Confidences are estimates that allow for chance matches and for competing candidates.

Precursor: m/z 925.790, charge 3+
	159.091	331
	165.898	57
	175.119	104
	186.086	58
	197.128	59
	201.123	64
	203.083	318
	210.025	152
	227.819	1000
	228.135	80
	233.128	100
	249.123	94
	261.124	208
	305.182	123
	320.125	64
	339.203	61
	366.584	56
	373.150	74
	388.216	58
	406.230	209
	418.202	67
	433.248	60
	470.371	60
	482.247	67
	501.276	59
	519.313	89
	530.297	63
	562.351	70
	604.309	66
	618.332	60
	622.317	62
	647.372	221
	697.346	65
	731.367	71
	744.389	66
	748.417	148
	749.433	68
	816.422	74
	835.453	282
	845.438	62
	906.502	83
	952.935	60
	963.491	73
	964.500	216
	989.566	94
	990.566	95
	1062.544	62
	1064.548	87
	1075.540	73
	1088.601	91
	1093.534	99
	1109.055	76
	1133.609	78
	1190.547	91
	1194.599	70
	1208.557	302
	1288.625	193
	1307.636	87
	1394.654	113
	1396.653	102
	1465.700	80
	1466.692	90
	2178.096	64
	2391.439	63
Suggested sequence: FTPYIGVGGTAFVAWDEESTGALTGTK (98%)
Modifications: none
Chemical formula: C127H187N29O41
Calculated mass: 2774.3439 Da
Matched intensity: 40%
Bond coverage: 14 of 26
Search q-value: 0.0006
Residues the ladder does not order: F1-T2, P3-I5, G6-A11, F12-V13, G21-A22, G25-K27
Peaks accounted for: 159.091 -> W immonium | 249.123 -> b2 | 305.182 -> y3 | 373.150 -> int(AWD) | 388.216 -> y4-H2O | 406.230 -> y4 | 519.313 -> y5 | 530.297 -> int(PYIGV) | 604.309 -> b5-H2O | 622.317 -> b5 | 647.372 -> y7 | 748.417 -> y8 | 835.453 -> y9 | 964.500 -> y10 | 1064.548 -> b11 | 1075.540 -> y11-H2O | 1093.534 -> y11 | 1190.547 -> y12-H2O | 1208.557 -> y12 | 1394.654 -> y13 | 1465.700 -> y14 | 1466.692 -> y14 isotope

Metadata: Peptides were produced with trypsin as the protease. Source instrument: Orbitrap Exploris 240.